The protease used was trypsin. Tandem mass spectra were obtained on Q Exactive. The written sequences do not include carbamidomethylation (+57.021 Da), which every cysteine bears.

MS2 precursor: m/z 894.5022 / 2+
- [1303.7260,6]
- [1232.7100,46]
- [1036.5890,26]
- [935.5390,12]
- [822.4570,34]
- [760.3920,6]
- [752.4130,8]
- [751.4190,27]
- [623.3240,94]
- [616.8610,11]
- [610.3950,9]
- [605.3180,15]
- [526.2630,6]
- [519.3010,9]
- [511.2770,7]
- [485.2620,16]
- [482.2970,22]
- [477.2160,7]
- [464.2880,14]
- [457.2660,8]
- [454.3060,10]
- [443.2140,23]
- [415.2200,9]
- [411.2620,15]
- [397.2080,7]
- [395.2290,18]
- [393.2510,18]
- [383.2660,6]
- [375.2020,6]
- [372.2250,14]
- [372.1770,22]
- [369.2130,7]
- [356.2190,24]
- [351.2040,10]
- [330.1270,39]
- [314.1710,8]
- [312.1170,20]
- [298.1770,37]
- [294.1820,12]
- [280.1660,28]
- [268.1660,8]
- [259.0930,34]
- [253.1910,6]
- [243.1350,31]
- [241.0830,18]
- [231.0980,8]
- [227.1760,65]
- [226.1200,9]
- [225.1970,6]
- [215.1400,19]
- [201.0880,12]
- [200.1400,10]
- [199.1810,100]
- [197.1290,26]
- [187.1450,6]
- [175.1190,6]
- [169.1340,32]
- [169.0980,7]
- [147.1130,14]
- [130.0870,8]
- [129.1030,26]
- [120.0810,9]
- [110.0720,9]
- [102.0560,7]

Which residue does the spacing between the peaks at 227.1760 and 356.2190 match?
The match is glutamate (E): gap 129.0430, residue mass 129.0426.

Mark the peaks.
147.11 is y1, 294.18 is y2, 395.23 is y3, 623.32 is y5, 751.42 is y6, 822.46 is y7, 935.54 is y8, 1036.59 is y9, 1232.71 is y11, 616.86 is y11^2, 227.18 is b2, 356.22 is b3, 485.26 is b4, 129.10 is y1-H2O, 130.09 is y1-NH3, 605.32 is y5-H2O, 199.18 is a2, 457.27 is a4, 169.10 is internal AP, 169.13 is internal PV-CO, 187.15 is internal TI-CO, 197.13 is internal PV, 200.14 is internal AK, 201.09 is internal EA, 215.14 is internal TI, 231.10 is internal EE-CO, 241.08 is internal EE-H2O, 243.14 is internal IE, 259.09 is internal EE, 268.17 is internal APV, 280.17 is internal PVT-H2O, 298.18 is internal PVT, 369.21 is internal APVT, 372.18 is internal IEE, 397.21 is internal EAPV, 411.26 is internal PVTI, 443.21 is internal IEEA, 477.22 is internal PMTF, 482.30 is internal PVTIA, 610.40 is internal PVTIAK, 102.06 is Imm-E, 120.08 is Imm-F

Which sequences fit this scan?
IIEEAPVTIAKPMTFK (confidence 99%)

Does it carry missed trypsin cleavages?
No missed sites.

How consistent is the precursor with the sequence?
The m/z calculates to 894.5024, so the error is -0.2 ppm.

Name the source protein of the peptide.
Acetyl-CoA carboxylase (NCU08535, Q7SBL5), residues 320 to 335.